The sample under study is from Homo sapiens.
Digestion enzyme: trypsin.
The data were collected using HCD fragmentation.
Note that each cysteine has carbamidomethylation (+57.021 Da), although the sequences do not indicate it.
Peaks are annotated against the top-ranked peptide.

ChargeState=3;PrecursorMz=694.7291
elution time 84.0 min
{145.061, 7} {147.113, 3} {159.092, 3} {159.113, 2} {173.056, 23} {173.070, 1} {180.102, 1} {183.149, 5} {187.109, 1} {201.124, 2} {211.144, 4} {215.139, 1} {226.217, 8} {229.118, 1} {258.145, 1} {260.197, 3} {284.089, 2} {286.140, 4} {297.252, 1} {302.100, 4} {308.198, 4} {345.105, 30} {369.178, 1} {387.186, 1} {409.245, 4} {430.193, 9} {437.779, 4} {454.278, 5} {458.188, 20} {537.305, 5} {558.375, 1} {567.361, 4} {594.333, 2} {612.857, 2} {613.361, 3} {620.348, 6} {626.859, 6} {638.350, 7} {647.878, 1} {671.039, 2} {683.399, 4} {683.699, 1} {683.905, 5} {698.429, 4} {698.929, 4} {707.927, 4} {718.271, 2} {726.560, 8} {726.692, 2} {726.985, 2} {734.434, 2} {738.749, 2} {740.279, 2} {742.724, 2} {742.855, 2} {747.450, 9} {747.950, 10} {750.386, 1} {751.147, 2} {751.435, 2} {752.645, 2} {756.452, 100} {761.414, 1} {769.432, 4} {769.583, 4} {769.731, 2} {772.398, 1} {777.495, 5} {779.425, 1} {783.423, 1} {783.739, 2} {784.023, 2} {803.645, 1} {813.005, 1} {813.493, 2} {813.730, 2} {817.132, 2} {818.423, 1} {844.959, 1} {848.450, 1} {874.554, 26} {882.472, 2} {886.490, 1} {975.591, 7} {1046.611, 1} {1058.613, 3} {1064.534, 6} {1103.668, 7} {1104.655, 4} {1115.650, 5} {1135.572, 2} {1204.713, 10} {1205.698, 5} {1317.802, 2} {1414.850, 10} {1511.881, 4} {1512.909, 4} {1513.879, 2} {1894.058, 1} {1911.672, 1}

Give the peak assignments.
a1 145.061 | y1 147.113 | b1 173.056 | int. IP-CO 183.149 | int. DI-CO 201.124 | int. IP 211.144 | int. LT 215.139 | int. DI 229.118 | y2 260.197 | int. GDI 286.140 | int. IPP 308.198 | b3 345.105 | int. PPLT 409.245 | a4 430.193 | y8^2+ 437.779 | y4 454.278 | b4 458.188 | int. PPLTGA 537.305 | y5 567.361 | y14-H2O^2+ 698.929 | y14^2+ 707.927 | y15-H2O^2+ 747.450 | y15-NH3^2+ 747.950 | y15^2+ 756.452 | y7 777.495 | y16^2+ 813.005 | y8 874.554 | y9 975.591 | y11 1103.668 | y12 1204.713 | y13 1317.802 | y14 1414.850 | y15 1511.881

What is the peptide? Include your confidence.
(carb)-EGDIIPPLTGATPPLIGHLK (prob. 99%)

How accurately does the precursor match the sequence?
Calc. m/z 694.7246, error +6.4 ppm.

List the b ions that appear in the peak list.
b1, b3 and b4.